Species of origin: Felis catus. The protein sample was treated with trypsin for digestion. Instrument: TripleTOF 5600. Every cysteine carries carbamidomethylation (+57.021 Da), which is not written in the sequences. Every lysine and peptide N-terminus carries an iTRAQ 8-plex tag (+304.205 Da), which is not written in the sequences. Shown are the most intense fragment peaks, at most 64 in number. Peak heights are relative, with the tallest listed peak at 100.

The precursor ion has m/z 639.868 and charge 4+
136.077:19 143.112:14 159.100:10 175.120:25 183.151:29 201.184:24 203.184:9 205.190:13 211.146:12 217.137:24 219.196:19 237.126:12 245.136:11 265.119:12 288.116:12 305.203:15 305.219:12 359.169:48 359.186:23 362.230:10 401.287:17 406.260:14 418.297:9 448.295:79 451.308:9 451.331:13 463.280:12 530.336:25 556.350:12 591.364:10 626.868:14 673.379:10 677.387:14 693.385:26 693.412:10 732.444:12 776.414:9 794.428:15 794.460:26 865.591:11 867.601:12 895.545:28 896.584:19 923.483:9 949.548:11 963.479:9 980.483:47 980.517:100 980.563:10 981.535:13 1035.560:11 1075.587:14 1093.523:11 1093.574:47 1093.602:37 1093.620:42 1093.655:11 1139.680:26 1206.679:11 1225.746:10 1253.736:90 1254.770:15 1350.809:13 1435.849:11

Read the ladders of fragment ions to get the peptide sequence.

The precursor has m/z 639.868 and charge 4+, which gives a neutral mass of 2555.443 Da.

y series | from C-terminus | start H2O + H+ (19.018):
y1 175.120: +156.102 = R
y3 401.287: +226.167 = a gap consistent with L/I + L/I
y4 530.336: +129.049 = E
y5 693.385: +163.049 = Y
y6 794.428: +101.043 = T
y7 923.483: +129.055 = E
y8 980.517: +57.034 = G
y9 1093.602: +113.085 = L/I
y10 1206.679: +113.077 = L/I
From the last y ion up to MH+: 1349.77 = a gap that this step does not resolve

b ladder, starting at 1.007 for a proton, read from the N-terminus:
b1 406.260: +405.253 = T with the terminal +304.21
b2 463.280: +57.020 = G
b(n) 1253.736: +790.456 = a gap that this step does not resolve
b(n) 1350.809: +97.073 = P

Together the steps give TG[790.456 Da]PLLGETYE[226.167 Da]R, with each open stretch written as its mass. L = Leu or Ile.

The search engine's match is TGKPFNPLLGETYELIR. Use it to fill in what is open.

- K(itraq8)PFN: calculated 790.464, observed 790.456
- LI: calculated 226.168, observed 226.167
Calculated mass 2555.457 Da; observed 2555.443 Da.

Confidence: 99%
Annotation: {"136.077": "imm. Y", "175.120": "y1", "265.119": "internal TY", "359.169": "internal PFN", "401.287": "y3", "406.260": "b1", "448.295": "b3++", "463.280": "b2", "530.336": "y4", "693.385": "y5", "732.444": "b8++", "794.428": "y6", "867.601": "a3", "923.483": "y7", "963.479": "y8-NH3", "980.517": "y8", "1075.587": "y9-H2O", "1093.602": "y9", "1206.679": "y10", "1225.746": "a6", "1253.736": "b6", "1350.809": "b7"}